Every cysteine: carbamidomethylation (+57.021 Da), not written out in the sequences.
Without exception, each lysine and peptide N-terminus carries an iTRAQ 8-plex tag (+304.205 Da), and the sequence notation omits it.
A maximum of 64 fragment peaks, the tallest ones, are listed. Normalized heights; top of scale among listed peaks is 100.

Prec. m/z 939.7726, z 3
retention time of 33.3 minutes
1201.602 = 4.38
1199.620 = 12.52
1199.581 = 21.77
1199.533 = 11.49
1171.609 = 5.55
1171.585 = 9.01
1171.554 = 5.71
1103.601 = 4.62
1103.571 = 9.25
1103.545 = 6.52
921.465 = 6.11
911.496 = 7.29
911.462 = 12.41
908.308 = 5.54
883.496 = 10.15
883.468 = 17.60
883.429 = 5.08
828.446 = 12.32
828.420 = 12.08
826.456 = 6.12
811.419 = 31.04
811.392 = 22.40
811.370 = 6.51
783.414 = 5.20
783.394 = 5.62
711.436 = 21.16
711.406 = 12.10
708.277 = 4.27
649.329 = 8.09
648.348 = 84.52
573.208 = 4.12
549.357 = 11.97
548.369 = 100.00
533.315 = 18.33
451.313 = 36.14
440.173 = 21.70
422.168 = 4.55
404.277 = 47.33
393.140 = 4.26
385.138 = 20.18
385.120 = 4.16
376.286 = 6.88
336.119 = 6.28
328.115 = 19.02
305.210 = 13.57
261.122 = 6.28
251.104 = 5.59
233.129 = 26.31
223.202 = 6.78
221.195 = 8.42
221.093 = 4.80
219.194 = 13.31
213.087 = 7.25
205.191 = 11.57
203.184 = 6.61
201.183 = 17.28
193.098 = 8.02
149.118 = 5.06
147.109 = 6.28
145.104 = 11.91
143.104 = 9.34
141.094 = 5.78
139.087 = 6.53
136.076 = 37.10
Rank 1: VEDYQPYPDDGMGYGDYPK
Probability: 0.99
Mods: only the fixed ones | Molecular formula: C113[13C]14H181N27[15N]2O41S | Mass error: -5.0 ppm | Organism: Felis catus | Precursor neutral mass: 2816.296 Da
Identified fragments: immonium Y (136.076); int(GY-CO) (193.098); int(PD) (213.087); int(GY) (221.093); int(PY-CO) (233.129); int(PY) (261.122); cleaved tag (305.210); int(PDD) (328.115); int(YGD) (336.119); a1 (376.286); int(GYGD) (393.140); b1 (404.277); y1 (451.313); b2 (533.315); y2 (548.369); b3 (648.348); y3 (711.436); a4 (783.414); b4 (811.419); y4 (826.456); y5 (883.496); b5-H2O (921.465); y7 (1103.571); a7 (1171.585); b7 (1199.581)

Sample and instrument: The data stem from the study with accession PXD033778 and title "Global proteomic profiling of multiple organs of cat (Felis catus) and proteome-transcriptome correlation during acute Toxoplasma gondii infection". The sample comes from Felis catus. Sample conditions: time: 7 days post-infection. The digest was prepared with trypsin. The mass spectrometer used for acquisition was TripleTOF 5600.